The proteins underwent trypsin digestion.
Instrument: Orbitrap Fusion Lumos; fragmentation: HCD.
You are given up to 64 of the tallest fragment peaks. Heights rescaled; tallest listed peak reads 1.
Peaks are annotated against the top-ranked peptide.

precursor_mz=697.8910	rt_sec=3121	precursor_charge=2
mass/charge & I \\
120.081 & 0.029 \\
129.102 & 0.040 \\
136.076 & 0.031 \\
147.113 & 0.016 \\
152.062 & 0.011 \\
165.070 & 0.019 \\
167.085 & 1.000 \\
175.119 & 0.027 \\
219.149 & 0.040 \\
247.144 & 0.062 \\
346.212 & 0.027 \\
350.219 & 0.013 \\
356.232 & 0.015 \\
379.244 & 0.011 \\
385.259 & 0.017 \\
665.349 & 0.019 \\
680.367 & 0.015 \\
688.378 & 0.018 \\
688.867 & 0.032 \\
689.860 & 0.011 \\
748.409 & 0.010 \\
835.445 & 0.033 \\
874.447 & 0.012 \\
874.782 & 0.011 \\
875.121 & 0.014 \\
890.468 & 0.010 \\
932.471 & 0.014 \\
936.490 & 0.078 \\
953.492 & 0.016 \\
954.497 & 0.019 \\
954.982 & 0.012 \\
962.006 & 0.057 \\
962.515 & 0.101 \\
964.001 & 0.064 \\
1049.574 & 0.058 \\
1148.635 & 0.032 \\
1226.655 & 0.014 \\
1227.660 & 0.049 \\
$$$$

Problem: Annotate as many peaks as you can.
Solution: 120.081 imm F | 175.119 y1 | 219.149 a2 | 247.144 b2 | 346.212 b3 | 748.409 y6 | 835.445 y7 | 890.468 b8-H2O | 936.490 y8 | 1049.574 y9 | 1148.635 y10

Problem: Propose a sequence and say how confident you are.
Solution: VFVLTSNFQAIR
Confidence in the match: 0.99
Lower-ranked matches: n/a

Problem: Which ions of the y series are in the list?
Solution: y1, y6, y7, y8, y9 and y10.

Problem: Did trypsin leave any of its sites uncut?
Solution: Missed cleavages: none.

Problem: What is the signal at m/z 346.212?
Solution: It is b3 at m/z 346.212: the first 3 residues (VFV), charge 1+.

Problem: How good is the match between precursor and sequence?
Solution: The m/z calculates to 697.8932, so the error is -3.1 ppm.